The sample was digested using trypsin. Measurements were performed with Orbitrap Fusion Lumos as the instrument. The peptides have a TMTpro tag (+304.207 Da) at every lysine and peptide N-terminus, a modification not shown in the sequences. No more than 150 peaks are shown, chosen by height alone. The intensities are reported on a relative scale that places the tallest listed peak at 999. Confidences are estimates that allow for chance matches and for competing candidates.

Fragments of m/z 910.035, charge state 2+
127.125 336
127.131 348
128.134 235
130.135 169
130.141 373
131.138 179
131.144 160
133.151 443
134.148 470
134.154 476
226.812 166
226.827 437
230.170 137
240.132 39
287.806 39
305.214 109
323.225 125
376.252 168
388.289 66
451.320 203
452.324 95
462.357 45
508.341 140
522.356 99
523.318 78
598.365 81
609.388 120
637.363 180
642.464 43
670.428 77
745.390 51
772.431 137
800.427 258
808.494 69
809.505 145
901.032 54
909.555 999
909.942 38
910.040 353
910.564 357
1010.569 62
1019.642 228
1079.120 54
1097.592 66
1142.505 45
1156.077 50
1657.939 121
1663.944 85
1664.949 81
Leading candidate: AFNYPISLTGK [high, 99%]
PTMs: only the fixed ones
Molecular formula: C73[13C]14H137N15[15N]4O22
Matched intensity: 63%
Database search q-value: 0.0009
Neutral mass: 1818.055 Da
Marked peaks:
m/z 127.125: reporter ion
m/z 127.131: reporter ion
m/z 128.134: reporter ion
m/z 130.135: reporter ion
m/z 130.141: reporter ion
m/z 131.138: reporter ion
m/z 131.144: reporter ion
m/z 133.151: reporter ion
m/z 134.148: reporter ion
m/z 134.154: reporter ion
m/z 305.214: whole tag
m/z 376.252: b1
m/z 451.320: y1
m/z 452.324: y1 iso1
m/z 508.341: y2
m/z 523.318: b2
m/z 609.388: y3
m/z 637.363: b3
m/z 772.431: a4
m/z 800.427: b4
m/z 809.505: y5
m/z 901.032: parent-H2O²⁺
m/z 910.040: parent²⁺
m/z 1010.569: b6
m/z 1019.642: y7
m/z 1097.592: b7